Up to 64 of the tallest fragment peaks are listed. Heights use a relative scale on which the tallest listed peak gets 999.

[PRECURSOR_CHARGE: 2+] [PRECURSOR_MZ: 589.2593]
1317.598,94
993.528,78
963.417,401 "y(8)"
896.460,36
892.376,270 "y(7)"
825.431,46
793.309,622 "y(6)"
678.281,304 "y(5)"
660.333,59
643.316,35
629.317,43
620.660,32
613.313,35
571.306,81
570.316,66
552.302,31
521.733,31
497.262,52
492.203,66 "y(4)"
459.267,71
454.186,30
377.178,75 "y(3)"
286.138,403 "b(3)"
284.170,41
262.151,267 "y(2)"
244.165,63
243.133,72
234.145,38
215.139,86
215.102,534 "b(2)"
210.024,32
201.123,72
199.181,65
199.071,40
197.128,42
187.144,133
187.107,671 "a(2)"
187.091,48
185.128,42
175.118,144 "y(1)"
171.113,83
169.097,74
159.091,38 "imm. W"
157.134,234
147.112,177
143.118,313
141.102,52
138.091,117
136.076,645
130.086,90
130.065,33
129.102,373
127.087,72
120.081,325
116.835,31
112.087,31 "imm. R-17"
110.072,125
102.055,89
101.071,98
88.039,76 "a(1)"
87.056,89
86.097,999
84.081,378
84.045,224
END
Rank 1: DVAVDWDDSR (secure)
Mods: none | Elemental formula: C49H72N14O20 | Precursor error: -0.6 ppm | Explained intensity: 39% | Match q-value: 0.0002 | Protein match: Candidate alpha-glucosidase Glycoside hydrolase family 97 (Fjoh_4429, A5FBI0) | Protein positions: 593-602 | Measured neutral mass: 1176.504 Da | Residues whose order the peaks leave open: D1-V2

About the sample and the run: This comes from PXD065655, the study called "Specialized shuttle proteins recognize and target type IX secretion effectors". The analysed material came from Flavobacterium johnsoniae. Recorded for this sample: strain: CJ1827 (streptomycin-resistant derivative of ATCC 17061); material: cell lysate; medium: Casitone Yeast Extract (CYE); extract: anti-GFP co-immunoprecipitation after DSSO cross-linking. enzyme=trypsin. MS used: Q Exactive Plus. Peaks come from MaxQuant's processed lists, in which most multiply charged fragments are given as 1+.